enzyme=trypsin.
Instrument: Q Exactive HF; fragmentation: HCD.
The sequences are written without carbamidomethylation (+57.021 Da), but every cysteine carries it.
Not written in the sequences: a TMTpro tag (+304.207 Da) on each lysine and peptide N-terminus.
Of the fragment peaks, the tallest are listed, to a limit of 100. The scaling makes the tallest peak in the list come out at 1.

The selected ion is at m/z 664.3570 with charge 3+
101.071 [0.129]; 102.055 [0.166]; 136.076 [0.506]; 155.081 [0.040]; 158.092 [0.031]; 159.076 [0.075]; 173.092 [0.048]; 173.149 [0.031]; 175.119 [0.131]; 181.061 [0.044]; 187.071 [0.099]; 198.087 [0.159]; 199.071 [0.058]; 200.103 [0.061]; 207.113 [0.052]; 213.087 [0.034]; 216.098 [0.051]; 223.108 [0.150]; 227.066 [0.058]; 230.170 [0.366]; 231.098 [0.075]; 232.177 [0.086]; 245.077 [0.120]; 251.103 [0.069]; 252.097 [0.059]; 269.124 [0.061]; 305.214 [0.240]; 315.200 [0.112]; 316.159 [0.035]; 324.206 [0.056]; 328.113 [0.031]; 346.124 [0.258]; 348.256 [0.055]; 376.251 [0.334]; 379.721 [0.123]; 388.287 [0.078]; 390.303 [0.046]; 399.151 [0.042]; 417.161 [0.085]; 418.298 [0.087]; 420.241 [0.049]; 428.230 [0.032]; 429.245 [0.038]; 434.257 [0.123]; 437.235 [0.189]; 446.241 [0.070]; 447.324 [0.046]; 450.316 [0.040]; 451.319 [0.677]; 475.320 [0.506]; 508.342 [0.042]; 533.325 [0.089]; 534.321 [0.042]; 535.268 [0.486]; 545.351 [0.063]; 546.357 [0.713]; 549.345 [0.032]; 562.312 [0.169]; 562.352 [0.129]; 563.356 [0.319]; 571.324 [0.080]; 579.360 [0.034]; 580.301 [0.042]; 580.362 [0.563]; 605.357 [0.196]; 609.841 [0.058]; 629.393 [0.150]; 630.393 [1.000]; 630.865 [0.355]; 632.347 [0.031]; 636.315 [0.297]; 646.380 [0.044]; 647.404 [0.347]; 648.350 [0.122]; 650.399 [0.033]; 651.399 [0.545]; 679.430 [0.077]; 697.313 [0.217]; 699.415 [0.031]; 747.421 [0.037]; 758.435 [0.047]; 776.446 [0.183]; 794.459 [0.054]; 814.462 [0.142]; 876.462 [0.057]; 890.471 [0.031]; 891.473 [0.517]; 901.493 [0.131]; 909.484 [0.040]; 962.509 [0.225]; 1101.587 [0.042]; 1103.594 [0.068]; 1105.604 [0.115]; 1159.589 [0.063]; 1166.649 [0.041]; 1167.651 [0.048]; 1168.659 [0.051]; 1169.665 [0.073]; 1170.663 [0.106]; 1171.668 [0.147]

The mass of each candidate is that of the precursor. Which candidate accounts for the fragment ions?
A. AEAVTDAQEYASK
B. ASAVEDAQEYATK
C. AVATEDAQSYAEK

C (AVATEDAQSYAEK). Matching the b and y ions to the spectrum gives 6 for A, 3 for B and 12 for C.

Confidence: very high
Ion assignments: 451.319 -> y1; 580.362 -> y2; 651.399 -> y3; 814.462 -> y4; 901.493 -> y5; 376.251 -> b1; 475.320 -> b2; 546.357 -> b3; 647.404 -> b4; 776.446 -> b5; 891.473 -> b6; 962.509 -> b7; 562.352 -> y2-18; 629.393 -> b4-18; 758.435 -> b5-18; 1159.589 -> b9-18; 348.256 -> a1; 447.324 -> a2; 155.081 -> int AT-18; 159.076 -> int DA-28; 173.092 -> int AT; 187.071 -> int DA; 198.087 -> int QS-18; 200.103 -> int AQ; 213.087 -> int TE-18; 216.098 -> int QS; 223.108 -> int SY-28; 227.066 -> int ED-18; 231.098 -> int TE; 245.077 -> int ED; 251.103 -> int SY; 328.113 -> int TED-18; 346.124 -> int TED; 417.161 -> int ATED; 101.071 -> Q immonium; 102.055 -> E immonium; 136.076 -> Y immonium; 305.214 -> cleaved tag